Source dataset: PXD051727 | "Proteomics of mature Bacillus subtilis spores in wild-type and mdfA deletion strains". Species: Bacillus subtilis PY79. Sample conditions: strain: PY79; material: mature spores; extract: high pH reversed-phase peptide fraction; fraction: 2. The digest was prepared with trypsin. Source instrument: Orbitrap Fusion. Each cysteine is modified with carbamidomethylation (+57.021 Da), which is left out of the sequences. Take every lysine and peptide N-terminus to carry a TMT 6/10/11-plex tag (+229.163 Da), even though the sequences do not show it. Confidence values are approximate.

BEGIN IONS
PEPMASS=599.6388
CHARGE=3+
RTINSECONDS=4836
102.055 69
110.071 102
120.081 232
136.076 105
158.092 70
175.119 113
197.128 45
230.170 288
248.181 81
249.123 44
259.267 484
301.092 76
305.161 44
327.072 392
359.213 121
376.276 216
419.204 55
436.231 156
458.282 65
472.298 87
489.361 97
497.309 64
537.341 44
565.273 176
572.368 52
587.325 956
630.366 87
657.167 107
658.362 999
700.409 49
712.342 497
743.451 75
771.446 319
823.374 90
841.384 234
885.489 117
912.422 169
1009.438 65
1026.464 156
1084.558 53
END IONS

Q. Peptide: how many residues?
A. It has 13 residues.

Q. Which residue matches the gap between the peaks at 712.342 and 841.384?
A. Difference 129.042, in line with glutamate (E) (residue mass 129.043).

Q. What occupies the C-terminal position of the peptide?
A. Arginine, symbol R.

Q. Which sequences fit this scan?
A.
#1 EIDALNAEFENFR | 99%

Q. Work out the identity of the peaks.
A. y1 175.12, y3 436.23, y4 565.27, y5 712.34, y6 841.38, y7 912.42, y8 1026.46, b1 359.21, b2 472.30, b3 587.33, b4 658.36, b5 771.45, b6 885.49, y1-NH3 158.09, y2-NH3 305.16, y3-NH3 419.20, y6-H2O 823.37, y8-NH3 1009.44, a4 630.37, a5 743.45, E immonium 102.06, F immonium 120.08, cleaved tag 230.17

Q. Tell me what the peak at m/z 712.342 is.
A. m/z 712.342 is labelled y5, which refers to the last 5 residues (FENFR), charge 1+.

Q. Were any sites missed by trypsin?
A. Zero missed sites.

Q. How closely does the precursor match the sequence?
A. Calculation gives m/z 599.6387, hence an error of +0.1 ppm.

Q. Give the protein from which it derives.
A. DNA polymerase/3'-5' exonuclease PolX (polX, P94544), residues 392 to 404.